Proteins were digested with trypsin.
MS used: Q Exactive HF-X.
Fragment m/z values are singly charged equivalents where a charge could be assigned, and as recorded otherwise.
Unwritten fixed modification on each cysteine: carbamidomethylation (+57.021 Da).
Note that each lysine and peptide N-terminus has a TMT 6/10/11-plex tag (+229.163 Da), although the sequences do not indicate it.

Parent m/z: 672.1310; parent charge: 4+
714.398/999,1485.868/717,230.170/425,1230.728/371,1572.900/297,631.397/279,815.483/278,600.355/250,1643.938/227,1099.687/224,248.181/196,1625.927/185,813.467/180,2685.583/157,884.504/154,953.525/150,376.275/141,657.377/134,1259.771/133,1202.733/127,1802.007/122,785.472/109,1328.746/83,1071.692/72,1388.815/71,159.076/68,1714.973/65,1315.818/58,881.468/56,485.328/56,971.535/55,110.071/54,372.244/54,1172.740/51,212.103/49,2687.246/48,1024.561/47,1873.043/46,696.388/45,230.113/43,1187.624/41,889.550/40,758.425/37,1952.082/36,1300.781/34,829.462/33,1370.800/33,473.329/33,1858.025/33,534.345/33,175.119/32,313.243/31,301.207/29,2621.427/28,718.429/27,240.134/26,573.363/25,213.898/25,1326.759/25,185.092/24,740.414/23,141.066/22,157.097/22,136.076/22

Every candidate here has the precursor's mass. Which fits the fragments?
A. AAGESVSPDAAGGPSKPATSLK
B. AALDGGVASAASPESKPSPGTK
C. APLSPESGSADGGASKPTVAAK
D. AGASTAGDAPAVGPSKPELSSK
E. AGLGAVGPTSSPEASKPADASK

Choose B, AALDGGVASAASPESKPSPGTK. Match counts for b and y ions: 4 for A, 23 for B, 2 for C, 2 for D and 4 for E.

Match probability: 0.99
Identified fragments:
376.275 y1
534.345 y3
631.397 y4
718.429 y5
815.483 y6
1172.740 y7
1259.771 y8
1388.815 y9
1485.868 y10
1572.900 y11
1643.938 y12
1714.973 y13
1802.007 y14
1873.043 y15
301.207 b1
372.244 b2
485.328 b3
600.355 b4
657.377 b5
714.398 b6
813.467 b7
884.504 b8
971.535 b9
1370.800 y9-H2O
1625.927 y12-H2O
696.388 b6-H2O
953.525 b9-H2O
1024.561 b10-H2O
785.472 a7
141.066 int AS-H2O
157.097 int GV
159.076 int AS
185.092 int SP
212.103 int ASA-H2O
230.113 int ASA
230.170 whole tag